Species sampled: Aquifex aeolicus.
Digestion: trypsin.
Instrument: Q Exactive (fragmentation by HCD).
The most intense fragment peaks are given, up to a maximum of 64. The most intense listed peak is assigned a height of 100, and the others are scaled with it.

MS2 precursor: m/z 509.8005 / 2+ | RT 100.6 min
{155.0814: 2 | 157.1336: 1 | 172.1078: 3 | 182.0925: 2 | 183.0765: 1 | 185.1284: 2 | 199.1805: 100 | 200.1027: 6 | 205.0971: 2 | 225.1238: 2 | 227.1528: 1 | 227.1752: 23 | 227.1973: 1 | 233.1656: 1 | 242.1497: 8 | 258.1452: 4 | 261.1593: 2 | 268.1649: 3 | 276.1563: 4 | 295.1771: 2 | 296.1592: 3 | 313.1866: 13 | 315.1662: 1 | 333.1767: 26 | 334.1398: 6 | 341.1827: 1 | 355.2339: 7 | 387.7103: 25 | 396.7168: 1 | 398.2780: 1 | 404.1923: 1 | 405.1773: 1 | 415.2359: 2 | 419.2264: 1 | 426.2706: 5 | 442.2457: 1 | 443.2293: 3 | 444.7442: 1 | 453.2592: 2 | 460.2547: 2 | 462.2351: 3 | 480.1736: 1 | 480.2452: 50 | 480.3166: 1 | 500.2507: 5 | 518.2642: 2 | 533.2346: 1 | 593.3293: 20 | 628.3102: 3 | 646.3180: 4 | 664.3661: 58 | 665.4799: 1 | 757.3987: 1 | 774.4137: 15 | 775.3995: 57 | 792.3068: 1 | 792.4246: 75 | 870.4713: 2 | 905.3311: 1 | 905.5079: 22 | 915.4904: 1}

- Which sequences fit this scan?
    LLQAIFGEK | 0.99

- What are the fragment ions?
  internal AI-CO 157.1336
internal QA-CO 172.1078
internal AI 185.1284
a2 199.1805
internal QA 200.1027
internal FG 205.0971
b2 227.1752
internal IF-CO 233.1656
internal LQ 242.1497
y2-H2O 258.1452
internal IF 261.1593
y2 276.1563
internal LQA 313.1866
y3-H2O 315.1662
y3 333.1767
internal FGE 334.1398
b3 355.2339
y7-H2O++ 387.7103
y7++ 396.7168
a4 398.2780
b4 426.2706
y8-NH3++ 444.7442
y8++ 453.2592
internal QAIF 460.2547
y4-H2O 462.2351
y4 480.2452
y5 593.3293
y6 664.3661
y7-H2O 774.4137
y7-NH3 775.3995
y7 792.4246
y8 905.5079

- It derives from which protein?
  DNA-directed RNA polymerase subunit beta (rpoB, O67762), residues 985 to 993.

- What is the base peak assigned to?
  The ion a2 gives the peak at m/z 199.1805; it corresponds to the first 2 residues (LL), charge 1+, minus CO.

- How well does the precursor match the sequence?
  From the calculated m/z, 509.8002, an error of +0.6 ppm follows.

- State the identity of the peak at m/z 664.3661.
  m/z 664.3661 represents y6, namely the last 6 residues (AIFGEK), charge 1+.